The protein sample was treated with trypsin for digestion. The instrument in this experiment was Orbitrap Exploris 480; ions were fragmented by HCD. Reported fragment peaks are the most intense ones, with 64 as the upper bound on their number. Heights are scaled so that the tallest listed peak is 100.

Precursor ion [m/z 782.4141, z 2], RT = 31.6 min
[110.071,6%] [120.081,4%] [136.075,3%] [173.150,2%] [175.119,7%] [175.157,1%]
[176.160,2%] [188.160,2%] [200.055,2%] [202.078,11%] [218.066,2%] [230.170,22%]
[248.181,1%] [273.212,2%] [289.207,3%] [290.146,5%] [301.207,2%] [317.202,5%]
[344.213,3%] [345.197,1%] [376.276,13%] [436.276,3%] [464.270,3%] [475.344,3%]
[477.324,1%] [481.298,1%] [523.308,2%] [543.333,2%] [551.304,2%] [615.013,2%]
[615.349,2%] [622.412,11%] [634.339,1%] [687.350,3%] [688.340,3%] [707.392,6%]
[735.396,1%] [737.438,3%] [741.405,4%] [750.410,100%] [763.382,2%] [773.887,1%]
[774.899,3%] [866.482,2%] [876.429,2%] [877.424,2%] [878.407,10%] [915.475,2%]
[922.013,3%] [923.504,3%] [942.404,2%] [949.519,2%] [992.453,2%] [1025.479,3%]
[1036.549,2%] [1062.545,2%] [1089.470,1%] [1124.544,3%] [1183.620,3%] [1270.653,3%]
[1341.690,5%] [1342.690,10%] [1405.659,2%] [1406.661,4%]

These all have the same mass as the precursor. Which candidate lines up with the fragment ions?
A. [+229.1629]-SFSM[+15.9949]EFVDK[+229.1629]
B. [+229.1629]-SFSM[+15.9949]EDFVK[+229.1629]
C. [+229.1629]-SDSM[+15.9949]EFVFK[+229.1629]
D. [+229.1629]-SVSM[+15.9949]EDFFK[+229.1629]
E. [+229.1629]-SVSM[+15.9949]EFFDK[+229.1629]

B fits best. Ion types: b and y; matched: 6 for A, 10 for B, 4 for C, 2 for D and 2 for E.

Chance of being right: 90%
What each peak is: 376.276 [y1] | 475.344 [y2] | 622.412 [y3] | 737.438 [y4] | 866.482 [y5] | 317.202 [b1] | 464.270 [b2] | 551.304 [b3] | 942.404 [b6] | 1089.470 [b7] | 949.519 [y6-CH4SO] | 1036.549 [y7-CH4SO] | 1183.620 [y8-CH4SO] | 634.339 [b4-CH4SO] | 763.382 [b5-CH4SO] | 878.407 [b6-CH4SO] | 1025.479 [b7-CH4SO] | 1124.544 [b8-CH4SO] | 289.207 [a1] | 436.276 [a2] | 523.308 [a3] | 750.410 [p-CH4SO 2+] | 120.081 [imm(F)] | 230.170 [cleaved tag]